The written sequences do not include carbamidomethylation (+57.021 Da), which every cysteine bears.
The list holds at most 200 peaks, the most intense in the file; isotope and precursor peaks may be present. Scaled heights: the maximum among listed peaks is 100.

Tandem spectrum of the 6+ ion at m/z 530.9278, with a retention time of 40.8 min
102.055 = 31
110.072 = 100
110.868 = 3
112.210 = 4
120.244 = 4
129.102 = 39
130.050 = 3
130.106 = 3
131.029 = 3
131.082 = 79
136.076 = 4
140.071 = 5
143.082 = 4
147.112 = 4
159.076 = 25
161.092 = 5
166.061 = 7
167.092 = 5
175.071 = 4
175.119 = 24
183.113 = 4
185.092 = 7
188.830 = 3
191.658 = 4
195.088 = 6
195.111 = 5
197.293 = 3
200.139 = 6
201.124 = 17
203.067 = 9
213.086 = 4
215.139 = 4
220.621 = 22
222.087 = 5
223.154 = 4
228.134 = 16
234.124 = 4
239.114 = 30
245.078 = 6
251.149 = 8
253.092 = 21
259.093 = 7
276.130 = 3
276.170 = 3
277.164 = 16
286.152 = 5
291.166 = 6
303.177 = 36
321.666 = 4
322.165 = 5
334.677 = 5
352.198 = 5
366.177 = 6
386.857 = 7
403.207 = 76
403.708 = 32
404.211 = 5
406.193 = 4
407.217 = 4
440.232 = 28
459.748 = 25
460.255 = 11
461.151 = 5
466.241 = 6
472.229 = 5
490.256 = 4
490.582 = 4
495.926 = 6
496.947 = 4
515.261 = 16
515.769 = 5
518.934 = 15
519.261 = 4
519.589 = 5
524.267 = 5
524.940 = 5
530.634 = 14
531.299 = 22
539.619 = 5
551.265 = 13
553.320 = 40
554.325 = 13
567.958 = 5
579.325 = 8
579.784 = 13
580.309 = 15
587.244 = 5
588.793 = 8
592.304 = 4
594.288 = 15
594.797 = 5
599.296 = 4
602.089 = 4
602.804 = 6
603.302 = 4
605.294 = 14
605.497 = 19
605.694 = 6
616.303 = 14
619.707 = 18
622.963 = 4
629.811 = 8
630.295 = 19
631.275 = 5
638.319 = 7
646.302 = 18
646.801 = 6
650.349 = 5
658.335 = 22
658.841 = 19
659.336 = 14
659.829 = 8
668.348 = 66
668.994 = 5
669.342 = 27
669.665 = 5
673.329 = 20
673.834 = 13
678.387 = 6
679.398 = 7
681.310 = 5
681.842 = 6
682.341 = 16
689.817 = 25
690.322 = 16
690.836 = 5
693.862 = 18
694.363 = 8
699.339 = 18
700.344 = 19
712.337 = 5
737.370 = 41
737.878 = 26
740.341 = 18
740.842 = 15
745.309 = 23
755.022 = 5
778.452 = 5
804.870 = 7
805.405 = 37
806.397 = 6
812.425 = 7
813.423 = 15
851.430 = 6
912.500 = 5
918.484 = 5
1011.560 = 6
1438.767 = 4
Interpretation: SAAREDDSIRPFKVETSDEEIHDLHQR
Conf.: firm
Chemical formula: C133H210N42O49
Explained intensity: 59%
Backbone bonds with an ion: 20 of 26
Taxon: Homo sapiens
Order not fixed by the main ion series: S1-A2, A3-E5, S8-R10, P11-F12
Annotation: 110.072 imm H | 131.082 a2+ | 403.207 y6++ | 668.348 y5+ | 737.370 b13++ | 553.320 y4+ | 805.405 y6+ | 303.177 y2+ | 403.708 y6++ 13C | 102.055 imm E | 440.232 y3+ | 737.878 b13++ 13C | 689.817 y11++ | 459.748 y7++ | 159.076 b2+ | 175.119 y1+ | 745.309 b7+ | 220.621 y3++ | 253.092 internal HD | 673.329 b12++ | 630.295 b6+ | 740.341 y12++ | 646.302 y10++ | 201.124 internal SI | 690.322 y11++ 13C | 277.164 y4++ | 515.261 b5+ | 740.842 y12++ 13C | 554.325 y4+ 13C | 579.784 y9-H2O++ | 551.265 b10++ | 673.834 b12++ 13C | 203.067 internal DS | 251.149 internal IH | 588.793 y9++ | 804.870 y13++ | 259.093 internal EE | 245.078 internal ED | 851.430 b15++ | 366.177 internal IHD | 646.801 y10++ 13C | 524.940 b14+++ | 918.484 y7+ | 681.310 y11-NH3++ | 755.022 b20+++ | 461.151 internal SDEE | 286.152 y2-NH3+ | 524.267 y8++ | 668.994 b18+++ | 334.677 y5++ | 567.958 b15+++ | 404.211 y6++ 13C2 | 650.349 y5-H2O+ | 183.113 internal SI-H2O | 143.082 internal AA | 223.154 internal IH-CO | 175.071 internal DS-CO | 276.170 internal FK

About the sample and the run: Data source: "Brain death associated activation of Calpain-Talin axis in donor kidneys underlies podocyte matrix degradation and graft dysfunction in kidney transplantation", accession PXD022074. The sample was prepared from Homo sapiens. The sample: run type: fraction series; material: kidney cortex biopsy, pooled; fraction: gel slice 14. Digested with trypsin. Acquisition was done on Q Exactive HF.